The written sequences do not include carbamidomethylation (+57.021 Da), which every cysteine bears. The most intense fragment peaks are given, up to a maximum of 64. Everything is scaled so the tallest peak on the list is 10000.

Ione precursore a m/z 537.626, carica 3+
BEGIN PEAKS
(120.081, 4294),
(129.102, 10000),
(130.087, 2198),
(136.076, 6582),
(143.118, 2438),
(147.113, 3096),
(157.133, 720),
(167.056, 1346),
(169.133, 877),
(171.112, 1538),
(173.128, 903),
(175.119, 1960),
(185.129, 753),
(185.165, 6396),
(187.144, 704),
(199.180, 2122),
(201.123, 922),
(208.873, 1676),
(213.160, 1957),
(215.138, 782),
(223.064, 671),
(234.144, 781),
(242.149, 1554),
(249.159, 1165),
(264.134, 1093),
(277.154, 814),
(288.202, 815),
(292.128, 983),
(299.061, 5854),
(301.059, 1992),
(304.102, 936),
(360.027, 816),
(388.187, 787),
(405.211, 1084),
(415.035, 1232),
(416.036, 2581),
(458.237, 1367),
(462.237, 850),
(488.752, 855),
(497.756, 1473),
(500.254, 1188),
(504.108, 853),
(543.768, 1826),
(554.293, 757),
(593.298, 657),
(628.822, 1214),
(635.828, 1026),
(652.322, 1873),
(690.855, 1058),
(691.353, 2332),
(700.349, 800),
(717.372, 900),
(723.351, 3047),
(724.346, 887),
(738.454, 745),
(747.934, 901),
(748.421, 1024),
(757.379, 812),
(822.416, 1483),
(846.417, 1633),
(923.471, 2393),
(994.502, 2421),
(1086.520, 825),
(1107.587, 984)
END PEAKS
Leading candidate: VIQYLATVAGHSHSK
Confidence: 99%
Competing matches: none
Modified residues: none
Elemental formula: C72H115N21O21
Theoretical neutral mass: 1609.8576 Da
Backbone bonds with an ion: 11 of 14
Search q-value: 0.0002
Neutral mass: 1609.856 Da
Annotation:
129.102,y1-H2O
130.087,y1-NH3
136.076,imm(Y)
147.113,y1
185.165,a2
213.160,b2
234.144,y2
405.211,internal IQY
458.237,y4
462.237,y9²⁺
488.752,y10-H2O²⁺
497.756,y10²⁺
554.293,y11²⁺
635.828,y12²⁺
652.322,y6
690.855,y13-H2O²⁺
691.353,y13-NH3²⁺
723.351,y7
822.416,y8
923.471,y9
994.502,y10
1107.587,y11

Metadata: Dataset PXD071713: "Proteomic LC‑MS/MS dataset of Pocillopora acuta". Species sampled: Pocillopora acuta. Experimental condition: material: whole larvae (pool of 10); time: stage 4 settler. Proteins were cut into peptides with trypsin. The mass spectrometer used was Q Exactive HF, with HCD as the fragmentation method.